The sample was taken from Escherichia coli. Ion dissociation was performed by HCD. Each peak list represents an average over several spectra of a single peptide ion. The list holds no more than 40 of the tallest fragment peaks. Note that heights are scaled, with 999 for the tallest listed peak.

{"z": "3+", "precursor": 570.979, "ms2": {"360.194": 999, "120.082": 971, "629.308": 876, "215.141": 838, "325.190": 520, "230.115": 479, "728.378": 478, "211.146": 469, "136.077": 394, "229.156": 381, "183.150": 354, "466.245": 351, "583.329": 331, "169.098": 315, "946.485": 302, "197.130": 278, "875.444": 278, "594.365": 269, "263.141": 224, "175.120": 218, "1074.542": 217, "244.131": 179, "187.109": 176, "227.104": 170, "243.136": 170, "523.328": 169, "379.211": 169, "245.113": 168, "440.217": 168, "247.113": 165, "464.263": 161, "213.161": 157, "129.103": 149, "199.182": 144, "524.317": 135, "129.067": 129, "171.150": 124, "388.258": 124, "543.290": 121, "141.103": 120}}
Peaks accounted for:
ion	m/z
F immonium	120.082
Y immonium	136.077
int(PA-CO)	141.103
int(PA)	169.098
y1	175.120
int(IP-CO)	183.150
int(IP)	211.146
a2	215.141
b2	243.136
int(VY)	263.141
y3	379.211
y4	466.245
int(PALLQ)	523.328
b5	524.317
int(PALLQA)	594.365
y5	629.308
y6	728.378
y7	875.444
y8	946.485
y9	1074.542
Best match: EIPALLQAFVYSGFR
How sure: 99%
Calculated mass: 1709.9141 Da
Protein match: HMP-PP phosphatase (cof, P46891)
Order not fixed by the main ion series: E1-I2, P3-L5, G13-F14